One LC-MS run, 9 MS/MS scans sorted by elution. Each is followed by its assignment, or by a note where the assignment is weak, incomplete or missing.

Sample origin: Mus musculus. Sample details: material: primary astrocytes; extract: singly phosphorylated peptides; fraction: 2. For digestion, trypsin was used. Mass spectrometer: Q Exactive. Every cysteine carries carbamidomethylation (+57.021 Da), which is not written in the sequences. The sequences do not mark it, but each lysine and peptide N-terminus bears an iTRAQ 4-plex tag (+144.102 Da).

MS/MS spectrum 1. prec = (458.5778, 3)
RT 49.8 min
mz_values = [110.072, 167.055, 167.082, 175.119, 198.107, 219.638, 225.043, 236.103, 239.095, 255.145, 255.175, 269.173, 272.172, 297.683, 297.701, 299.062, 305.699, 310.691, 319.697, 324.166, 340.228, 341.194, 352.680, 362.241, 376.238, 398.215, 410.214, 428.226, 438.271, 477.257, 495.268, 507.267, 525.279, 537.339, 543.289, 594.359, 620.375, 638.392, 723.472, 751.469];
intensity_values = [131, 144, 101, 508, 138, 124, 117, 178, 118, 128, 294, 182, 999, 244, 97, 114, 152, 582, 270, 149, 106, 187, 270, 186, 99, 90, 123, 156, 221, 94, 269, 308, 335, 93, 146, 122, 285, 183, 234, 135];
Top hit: RHVTLPSS(ph)PR, probability 98%
Intensity explained: 58%; Backbone bonds with an ion: 6 of 9; Precursor neutral mass: 1372.712 Da
Peaks accounted for: y1 at 175.12, y2 at 272.17, b2 at 438.27, b2²⁺ at 219.64, b3 at 537.34, b3²⁺ at 269.17, b4 at 638.39, b4²⁺ at 319.70, b5 at 751.47, b5²⁺ at 376.24, y2-NH3 at 255.15, y3-H3PO4 at 341.19, y4-H3PO4 at 428.23, y5-H3PO4 at 525.28, b4-H2O at 620.38, b4-H2O²⁺ at 310.69, a5 at 723.47, imm(H) at 110.07

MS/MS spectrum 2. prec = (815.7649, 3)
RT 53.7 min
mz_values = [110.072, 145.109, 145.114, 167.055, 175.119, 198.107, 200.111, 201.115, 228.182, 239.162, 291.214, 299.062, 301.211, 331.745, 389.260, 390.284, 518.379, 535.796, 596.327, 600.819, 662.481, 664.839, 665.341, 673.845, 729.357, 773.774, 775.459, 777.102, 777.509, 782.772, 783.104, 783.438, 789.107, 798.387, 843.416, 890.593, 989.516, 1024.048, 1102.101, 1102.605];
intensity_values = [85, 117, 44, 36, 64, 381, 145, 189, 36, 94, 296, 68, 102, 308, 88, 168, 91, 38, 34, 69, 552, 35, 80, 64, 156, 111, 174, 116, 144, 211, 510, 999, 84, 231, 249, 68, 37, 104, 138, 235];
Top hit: RPS(ph)ESDKEEELDKVK, probability 70%; RPSES(ph)DKEEELDKVK, probability 30%
Localization is not certain.
Precursor neutral mass: 2444.273 Da
Peaks accounted for, taking the likeliest candidate: y1 at 291.21, y2 at 390.28, y3 at 662.48, y3²⁺ at 331.75, y4 at 777.51, y4²⁺ at 389.26, y5 at 890.59, y9²⁺ at 775.46, b1 at 301.21, y14-H3PO4²⁺ at 1024.05, b4-H3PO4 at 596.33, b6-H3PO4 at 798.39, b7-H3PO4²⁺ at 535.80, b9-H3PO4²⁺ at 664.84, b10-H3PO4²⁺ at 729.36, b12-H3PO4²⁺ at 843.42, p-H3PO4³⁺ at 783.10, cleaved tag at 145.11, p-H3PO4³⁺+i at 783.44

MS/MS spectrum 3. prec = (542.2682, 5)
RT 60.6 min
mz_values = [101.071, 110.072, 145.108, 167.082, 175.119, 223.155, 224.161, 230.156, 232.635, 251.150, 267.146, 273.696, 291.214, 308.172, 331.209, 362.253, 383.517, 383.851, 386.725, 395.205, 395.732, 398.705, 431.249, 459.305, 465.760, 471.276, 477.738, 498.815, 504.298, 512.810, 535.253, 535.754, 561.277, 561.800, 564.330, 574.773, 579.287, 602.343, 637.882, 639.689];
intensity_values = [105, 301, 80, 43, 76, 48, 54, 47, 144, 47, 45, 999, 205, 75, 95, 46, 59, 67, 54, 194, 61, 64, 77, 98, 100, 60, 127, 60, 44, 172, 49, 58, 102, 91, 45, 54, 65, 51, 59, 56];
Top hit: YSPSQNS(ph)PIHHIPSRRS(ph)PAK, probability 65%; YSPSQNS(ph)PIHHIPS(ph)RRSPAK, probability 15%; YSPS(ph)QNSPIHHIPSRRS(ph)PAK, probability 5%
Localization is not certain.
Precursor neutral mass: 2706.305 Da
Peaks accounted for, taking the likeliest candidate: y1 at 291.21, y2 at 362.25, y3 at 459.31, y3²⁺ at 230.16, y8²⁺ at 561.80, b1 at 308.17, b2 at 395.21, b4 at 579.29, y8-H3PO4²⁺ at 512.81, y10-H3PO4²⁺ at 637.88, b4-H2O at 561.28, imm(Q) at 101.07, imm(H) at 110.07, cleaved tag at 145.11

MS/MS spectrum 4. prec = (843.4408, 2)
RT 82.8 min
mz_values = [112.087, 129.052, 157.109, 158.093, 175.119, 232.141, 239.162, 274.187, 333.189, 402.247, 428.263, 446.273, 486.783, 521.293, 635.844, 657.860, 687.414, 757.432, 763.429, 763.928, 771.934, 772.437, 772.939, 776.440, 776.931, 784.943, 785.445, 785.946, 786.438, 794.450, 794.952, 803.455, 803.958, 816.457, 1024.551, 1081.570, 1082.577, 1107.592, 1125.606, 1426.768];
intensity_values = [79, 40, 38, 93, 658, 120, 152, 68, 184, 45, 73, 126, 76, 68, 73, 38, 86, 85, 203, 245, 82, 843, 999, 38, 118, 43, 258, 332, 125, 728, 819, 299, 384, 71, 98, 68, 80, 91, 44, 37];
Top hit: STITS(ph)REIQTAVR, probability 80%; STIT(ph)SREIQTAVR, probability 15%
Localization is not certain.
Precursor neutral mass: 1684.867 Da
Peaks accounted for, taking the likeliest candidate: y1 at 175.12, y2 at 274.19, y6 at 687.41, y7 at 816.46, y8²⁺ at 486.78, b1 at 232.14, b2 at 333.19, b3 at 446.27, y1-H2O at 157.11, y1-NH3 at 158.09, y9-H3PO4²⁺ at 521.29, b3-H2O at 428.26, b6-H3PO4 at 772.44, b11-H3PO4²⁺ at 657.86, p-H3PO4²⁺ at 794.45, imm(R-NH3) at 112.09, p-H3PO4²⁺+i at 794.95

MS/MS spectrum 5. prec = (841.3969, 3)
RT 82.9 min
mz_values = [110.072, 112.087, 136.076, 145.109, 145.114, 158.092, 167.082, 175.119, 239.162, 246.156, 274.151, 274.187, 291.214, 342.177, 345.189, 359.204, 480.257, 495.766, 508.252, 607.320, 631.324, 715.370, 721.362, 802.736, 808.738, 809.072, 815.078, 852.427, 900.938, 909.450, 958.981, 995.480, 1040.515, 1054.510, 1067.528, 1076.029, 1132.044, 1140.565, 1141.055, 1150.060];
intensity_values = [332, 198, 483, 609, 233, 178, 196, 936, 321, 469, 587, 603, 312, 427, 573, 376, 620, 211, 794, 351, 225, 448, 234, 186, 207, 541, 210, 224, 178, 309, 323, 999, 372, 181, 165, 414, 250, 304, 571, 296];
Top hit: EAYVNANQARVS(ph)PSTSYTPSR, probability 90%
Intensity explained: 71%; Backbone bonds with an ion: 9 of 20; Precursor neutral mass: 2521.169 Da
Peaks accounted for: y1 at 175.12, y3 at 359.20, y9 at 995.48, b1 at 274.15, b2 at 345.19, b3 at 508.25, b4 at 607.32, b5 at 721.36, b10²⁺ at 631.32, y1-NH3 at 158.09, y3-NH3 at 342.18, y16-H3PO4²⁺ at 852.43, y17-H3PO4²⁺ at 909.45, y18-H3PO4²⁺ at 958.98, y19-H3PO4²⁺ at 1040.52, y20-H3PO4²⁺ at 1076.03, b12-H3PO4²⁺ at 715.37, a1 at 246.16, a3 at 480.26, p-H3PO4³⁺ at 808.74, imm(R-NH3) at 112.09, imm(Y) at 136.08, cleaved tag at 145.11, p-H3PO4³⁺+i at 809.07

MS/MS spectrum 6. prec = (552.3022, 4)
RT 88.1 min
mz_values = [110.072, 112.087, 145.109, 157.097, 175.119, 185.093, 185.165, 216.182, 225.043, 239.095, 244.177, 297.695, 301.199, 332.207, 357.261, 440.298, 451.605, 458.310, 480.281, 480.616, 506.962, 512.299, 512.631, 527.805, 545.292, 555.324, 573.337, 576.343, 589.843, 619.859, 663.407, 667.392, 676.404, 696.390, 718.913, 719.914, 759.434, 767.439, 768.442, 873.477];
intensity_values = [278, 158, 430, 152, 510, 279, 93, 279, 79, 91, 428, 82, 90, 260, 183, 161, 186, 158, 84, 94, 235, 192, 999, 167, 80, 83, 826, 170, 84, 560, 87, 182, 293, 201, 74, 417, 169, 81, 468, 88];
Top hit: VITDPSLSKTDS(ph)FKR, probability 98%
Intensity explained: 65%; Backbone bonds with an ion: 6 of 14; Precursor neutral mass: 2205.180 Da
Peaks accounted for: y1 at 175.12, y3²⁺ at 297.70, y11³⁺ at 545.29, b1 at 244.18, b2 at 357.26, b3 at 458.31, b4 at 573.34, y4-H3PO4 at 663.41, y4-H3PO4²⁺ at 332.21, y7-H3PO4²⁺ at 576.34, y8-H3PO4²⁺ at 619.86, y9-H3PO4²⁺ at 676.40, y10-H3PO4²⁺ at 719.91, y11-H3PO4²⁺ at 768.44, b3-H2O at 440.30, b4-H2O at 555.32, a1 at 216.18, p-H3PO4⁴⁺ at 527.81, int(PS-CO) at 157.10, int(PS) at 185.09, imm(R-NH3) at 112.09, cleaved tag at 145.11

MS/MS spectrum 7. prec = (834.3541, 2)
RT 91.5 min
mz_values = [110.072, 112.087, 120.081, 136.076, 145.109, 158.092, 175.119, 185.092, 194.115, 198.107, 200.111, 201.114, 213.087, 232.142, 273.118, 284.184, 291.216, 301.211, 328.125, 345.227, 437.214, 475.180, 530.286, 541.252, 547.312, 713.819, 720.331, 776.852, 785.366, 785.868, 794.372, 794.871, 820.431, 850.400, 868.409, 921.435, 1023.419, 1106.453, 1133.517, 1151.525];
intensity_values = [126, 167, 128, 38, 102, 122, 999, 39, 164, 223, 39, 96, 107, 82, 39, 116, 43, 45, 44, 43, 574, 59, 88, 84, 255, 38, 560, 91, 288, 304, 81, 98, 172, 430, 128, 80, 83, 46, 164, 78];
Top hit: RYT(ph)MGDAPDFDR, probability 99%
Intensity explained: 72%; Backbone bonds with an ion: 5 of 11; Precursor neutral mass: 1666.694 Da
Peaks accounted for: y1 at 175.12, y3 at 437.21, y6 at 720.33, y9 at 1023.42, b1 at 301.21, y1-NH3 at 158.09, y2-NH3 at 273.12, y10-H3PO4 at 1106.45, b3-H3PO4 at 547.31, b6-H3PO4 at 850.40, b7-H3PO4 at 921.44, b9-H3PO4 at 1133.52, p-H3PO4²⁺ at 785.37, int(PD-CO) at 185.09, int(PD) at 213.09, int(PDFD) at 475.18, imm(R-NH3) at 112.09, imm(F) at 120.08, imm(Y) at 136.08, cleaved tag at 145.11, p-H3PO4²⁺+i at 785.87

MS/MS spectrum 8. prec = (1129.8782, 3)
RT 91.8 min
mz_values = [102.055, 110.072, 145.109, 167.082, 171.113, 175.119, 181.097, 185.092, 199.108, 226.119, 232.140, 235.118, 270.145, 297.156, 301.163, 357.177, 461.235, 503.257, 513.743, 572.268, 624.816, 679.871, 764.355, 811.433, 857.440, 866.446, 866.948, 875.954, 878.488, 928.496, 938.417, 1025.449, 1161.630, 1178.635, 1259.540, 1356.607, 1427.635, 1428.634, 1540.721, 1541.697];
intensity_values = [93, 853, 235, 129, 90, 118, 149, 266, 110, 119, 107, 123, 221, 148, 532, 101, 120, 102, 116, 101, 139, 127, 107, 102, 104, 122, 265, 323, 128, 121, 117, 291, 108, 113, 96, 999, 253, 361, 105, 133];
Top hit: SS(ph)PKEELHPTASSQLAPSFSSSSSSSSGPR, probability 85%
Intensity explained: 79%; Backbone bonds with an ion: 11 of 29; Precursor neutral mass: 3386.613 Da
Peaks accounted for: y1 at 175.12, y5 at 503.26, y8 at 764.36, y10 at 938.42, y11 at 1025.45, y13 at 1259.54, y14 at 1356.61, y15 at 1427.64, y16 at 1540.72, b1 at 232.14, b6²⁺ at 513.74, b2-H3PO4 at 301.16, b6-H3PO4 at 928.50, b8-H3PO4 at 1178.64, b13-H3PO4²⁺ at 811.43, int(PS-H2O) at 167.08, int(PT-CO) at 171.11, int(PT-H2O) at 181.10, int(PS) at 185.09, int(PT) at 199.11, int(HP) at 235.12, int(PTA) at 270.15, int(PTAS) at 357.18, int(PTASSQ) at 572.27, int(PKEELH) at 878.49, imm(E) at 102.06, imm(H) at 110.07, cleaved tag at 145.11, y15+i at 1428.63

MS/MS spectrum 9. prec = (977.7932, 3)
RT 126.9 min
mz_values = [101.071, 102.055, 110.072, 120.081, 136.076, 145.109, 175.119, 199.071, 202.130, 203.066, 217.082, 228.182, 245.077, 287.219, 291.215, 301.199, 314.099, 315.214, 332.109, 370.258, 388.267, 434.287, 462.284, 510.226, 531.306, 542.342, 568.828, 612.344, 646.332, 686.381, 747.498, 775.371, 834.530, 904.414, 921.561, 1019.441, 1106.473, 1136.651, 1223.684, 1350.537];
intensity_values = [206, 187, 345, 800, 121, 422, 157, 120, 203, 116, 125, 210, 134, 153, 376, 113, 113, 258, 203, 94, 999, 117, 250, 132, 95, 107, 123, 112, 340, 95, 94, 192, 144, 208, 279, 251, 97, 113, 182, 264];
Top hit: GLFS(ph)DEEDSEDLFSSQSSSKPK, probability 99%
Intensity explained: 85%; Backbone bonds with an ion: 10 of 21; Precursor neutral mass: 2930.358 Da
Peaks accounted for: y1 at 291.22, y2 at 388.27, y4 at 747.50, y5 at 834.53, y6 at 921.56, y8 at 1136.65, y8²⁺ at 568.83, y9 at 1223.68, y9²⁺ at 612.34, b1 at 202.13, b2 at 315.21, b3 at 462.28, y2-H2O at 370.26, b4-H3PO4 at 531.31, b5-H3PO4 at 646.33, b6-H3PO4 at 775.37, b7-H3PO4 at 904.41, b8-H3PO4 at 1019.44, b9-H3PO4 at 1106.47, b11-H3PO4 at 1350.54, a2 at 287.22, a3 at 434.29, int(SE-H2O) at 199.07, int(DS) at 203.07, int(SE) at 217.08, int(DE) at 245.08, int(EDS-H2O) at 314.10, int(EDS) at 332.11, imm(Q) at 101.07, imm(E) at 102.06, imm(F) at 120.08, cleaved tag at 145.11